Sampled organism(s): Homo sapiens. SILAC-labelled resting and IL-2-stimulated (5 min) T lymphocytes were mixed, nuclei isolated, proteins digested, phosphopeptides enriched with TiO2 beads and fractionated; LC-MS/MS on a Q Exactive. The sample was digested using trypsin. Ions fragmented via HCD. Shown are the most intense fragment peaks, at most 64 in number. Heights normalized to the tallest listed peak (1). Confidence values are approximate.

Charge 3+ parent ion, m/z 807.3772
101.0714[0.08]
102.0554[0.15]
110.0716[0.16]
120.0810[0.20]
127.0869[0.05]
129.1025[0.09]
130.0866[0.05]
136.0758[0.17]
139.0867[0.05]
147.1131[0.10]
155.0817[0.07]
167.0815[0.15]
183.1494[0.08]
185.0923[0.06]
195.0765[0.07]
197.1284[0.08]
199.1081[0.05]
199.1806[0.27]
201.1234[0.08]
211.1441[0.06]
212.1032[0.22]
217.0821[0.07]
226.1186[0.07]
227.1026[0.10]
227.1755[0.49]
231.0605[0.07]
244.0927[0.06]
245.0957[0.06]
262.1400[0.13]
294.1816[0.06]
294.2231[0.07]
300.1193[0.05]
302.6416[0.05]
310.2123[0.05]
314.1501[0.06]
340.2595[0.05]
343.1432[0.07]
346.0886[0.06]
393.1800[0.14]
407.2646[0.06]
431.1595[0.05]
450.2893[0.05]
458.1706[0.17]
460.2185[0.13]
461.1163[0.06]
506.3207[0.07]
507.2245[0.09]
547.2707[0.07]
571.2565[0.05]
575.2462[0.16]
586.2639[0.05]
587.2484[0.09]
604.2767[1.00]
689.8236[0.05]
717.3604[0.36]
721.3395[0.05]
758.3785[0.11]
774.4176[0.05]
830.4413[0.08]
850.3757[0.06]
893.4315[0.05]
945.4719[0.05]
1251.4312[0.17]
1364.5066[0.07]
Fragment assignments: 147.11 -> y1 +K | 262.14 -> y2 +D | 393.18 -> y3 +M | 507.22 -> y4 +N | 604.28 -> y5 +P | 302.64 -> y5++ | 717.36 -> y6 +L | 830.44 -> y7 +I | 945.47 -> y8 +D | 227.18 -> b2 +IL | 340.26 -> b3 +L | 129.10 -> y1-H2O | 130.09 -> y1-NH3 | 586.26 -> y5-H2O | 587.25 -> y5-NH3 | 199.18 -> a2 | 167.08 -> internal-PS-H2O | 183.15 -> internal-LP-CO | 185.09 -> internal-PS | 211.14 -> internal-LP | 212.10 -> internal-PN | 217.08 -> internal-SE | 231.06 -> internal-DD | 244.09 -> internal-QD | 343.14 -> internal-PNM | 346.09 -> internal-DDD | 458.17 -> internal-PNMD | 460.22 -> internal-PSFQ | 461.12 -> internal-DDDD | 575.25 -> internal-PSFQD | 101.07 -> Imm-Q | 102.06 -> Imm-E | 120.08 -> Imm-F
Call: ILLPSFQDSEDDDDILPNMDK (prob. 99%)
Modifications: none
Elemental formula: C104H162N24O40S
Mass error: -0.1 ppm
Share of listed intensity explained: 69%
Bonds covered: 10 of 20
Protein: Mis18-binding protein 1 (MIS18BP1, Q6P0N0)
Protein positions: 1000-1020
Organism: Homo sapiens
Neutral mass: 2419.110 Da